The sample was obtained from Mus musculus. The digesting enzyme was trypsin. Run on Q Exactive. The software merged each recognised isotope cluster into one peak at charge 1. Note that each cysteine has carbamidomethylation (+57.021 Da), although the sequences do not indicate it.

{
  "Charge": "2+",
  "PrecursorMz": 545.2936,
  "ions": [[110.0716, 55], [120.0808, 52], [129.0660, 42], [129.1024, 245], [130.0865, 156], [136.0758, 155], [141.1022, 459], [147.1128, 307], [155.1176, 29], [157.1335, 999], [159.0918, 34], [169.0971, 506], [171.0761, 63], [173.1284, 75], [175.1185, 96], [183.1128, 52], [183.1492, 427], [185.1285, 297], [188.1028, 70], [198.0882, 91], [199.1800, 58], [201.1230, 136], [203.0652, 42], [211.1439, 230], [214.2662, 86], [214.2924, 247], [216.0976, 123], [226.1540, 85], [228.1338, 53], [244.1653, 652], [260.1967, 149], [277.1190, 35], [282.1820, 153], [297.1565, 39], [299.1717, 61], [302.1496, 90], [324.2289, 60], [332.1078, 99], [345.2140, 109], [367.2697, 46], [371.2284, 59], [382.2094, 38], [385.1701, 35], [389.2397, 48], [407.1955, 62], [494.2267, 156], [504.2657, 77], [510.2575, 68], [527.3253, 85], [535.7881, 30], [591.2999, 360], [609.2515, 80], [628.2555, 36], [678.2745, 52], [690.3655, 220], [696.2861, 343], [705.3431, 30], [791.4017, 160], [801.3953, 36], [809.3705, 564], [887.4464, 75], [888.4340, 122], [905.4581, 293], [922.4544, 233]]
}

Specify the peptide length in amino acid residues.
It has 10 residues.

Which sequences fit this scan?
ALNTVSDELK - very high, 99%

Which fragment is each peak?
* 129.1024 = y1-18
* 130.0865 = y1-17
* 147.1128 = y1
* 157.1335 = a2
* 185.1285 = b2
* 260.1967 = y2
* 299.1717 = b3
* 332.1078 = internal-SDE
* 371.2284 = y3-18
* 382.2094 = b4-18
* 389.2397 = y3
* 504.2657 = y4
* 591.2999 = y5
* 690.3655 = y6
* 887.4464 = y8-18
* 888.4340 = y8-17
* 905.4581 = y8

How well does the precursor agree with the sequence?
The expected m/z is 545.2930, making the error +1.2 ppm.

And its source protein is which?
Protein FAM186A (FAM186A, Q9D9R9), residues 272 to 281.